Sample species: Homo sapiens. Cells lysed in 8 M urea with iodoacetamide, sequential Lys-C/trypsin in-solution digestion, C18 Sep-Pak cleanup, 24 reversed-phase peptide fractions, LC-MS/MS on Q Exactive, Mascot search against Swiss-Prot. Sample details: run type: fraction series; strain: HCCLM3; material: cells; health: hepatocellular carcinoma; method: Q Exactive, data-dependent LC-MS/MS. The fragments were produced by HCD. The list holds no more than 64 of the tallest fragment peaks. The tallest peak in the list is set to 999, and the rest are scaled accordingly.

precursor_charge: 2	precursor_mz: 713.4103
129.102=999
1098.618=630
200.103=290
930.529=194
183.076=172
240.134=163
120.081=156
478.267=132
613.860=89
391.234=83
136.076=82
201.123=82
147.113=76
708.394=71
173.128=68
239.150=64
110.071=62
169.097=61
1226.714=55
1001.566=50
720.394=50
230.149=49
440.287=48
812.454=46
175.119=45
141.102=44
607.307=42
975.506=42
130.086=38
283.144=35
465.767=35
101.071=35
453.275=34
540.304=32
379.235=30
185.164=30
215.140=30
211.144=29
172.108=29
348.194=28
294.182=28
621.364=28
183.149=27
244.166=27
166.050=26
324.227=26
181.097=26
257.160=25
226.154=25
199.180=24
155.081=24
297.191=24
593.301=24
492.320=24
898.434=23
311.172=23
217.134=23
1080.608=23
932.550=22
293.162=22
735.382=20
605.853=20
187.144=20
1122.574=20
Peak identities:
* 147.113 = y1
* 294.182 = y2
* 391.234 = y3
* 478.267 = y4
* 607.307 = y5
* 720.394 = y6
* 930.529 = y8
* 465.767 = y8(2+)
* 1001.566 = y9
* 1098.618 = y10
* 1226.714 = y11
* 613.860 = y11(2+)
* 200.103 = b2
* 129.102 = y1-H2O
* 130.086 = y1-NH3
* 1080.608 = y10-H2O
* 183.076 = b2-NH3
* 311.172 = b3-NH3
* 172.108 = a2
* 141.102 = PA-CO internal
* 169.097 = PA internal
* 183.149 = PL-CO internal
* 211.144 = PL internal
* 226.154 = KP internal
* 257.160 = QK internal
* 297.191 = KPA internal
* 324.227 = PLL internal
* 379.235 = PAPL internal
* 492.320 = PAPLL internal
* 540.304 = PLLES internal
* 621.364 = PAPLLE internal
* 101.071 = imm Q
* 120.081 = imm F
Match: AQKPAPLLESPFK
Probability: 0.99
PTMs: none; Calculated monoisotopic mass: 1424.8028 Da; Precursor error: +2.3 ppm; Matched intensity: 73%; Cleavages seen: 10 of 12; Source protein: AP-3 complex subunit beta-1 (AP3B1, O00203); Protein positions: 600-612